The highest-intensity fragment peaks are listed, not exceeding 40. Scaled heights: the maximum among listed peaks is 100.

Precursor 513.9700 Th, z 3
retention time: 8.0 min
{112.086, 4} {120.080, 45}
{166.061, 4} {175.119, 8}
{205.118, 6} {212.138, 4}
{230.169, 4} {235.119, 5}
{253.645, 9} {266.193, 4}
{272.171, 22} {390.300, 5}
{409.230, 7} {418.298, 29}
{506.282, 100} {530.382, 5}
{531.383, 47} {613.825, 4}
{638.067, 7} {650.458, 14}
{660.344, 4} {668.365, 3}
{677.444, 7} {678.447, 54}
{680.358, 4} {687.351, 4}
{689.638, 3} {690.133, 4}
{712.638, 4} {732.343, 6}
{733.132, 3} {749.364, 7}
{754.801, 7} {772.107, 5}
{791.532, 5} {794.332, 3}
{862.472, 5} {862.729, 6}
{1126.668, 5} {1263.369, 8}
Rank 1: (tmtpro)-LLFLQDPHPR
Certainty: almost certain
Mods: a TMTpro tag on the N-terminus; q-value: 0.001; Observed mass: 1538.888 Da; Residues the ladder does not order: Q5-D6
Fragment ions:
112.086  immonium R-NH3
120.080  immonium F
175.119  y1
205.118  y3++
235.119  internal-PH
253.645  y4++
272.171  y2
390.300  a1
409.230  y3
418.298  b1
506.282  y4
531.383  b2
650.458  a3
678.447  b3
732.343  y6-NH3
749.364  y6
791.532  b4

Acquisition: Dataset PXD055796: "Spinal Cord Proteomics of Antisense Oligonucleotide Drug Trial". organism=Homo sapiens. The sample: run type: fraction series; material: spinal cord tissue; extract: high-pH reversed-phase peptide fraction; fraction: 25. The enzyme used for digestion was trypsin. MS instrument: Orbitrap Astral | fragmentation: HCD.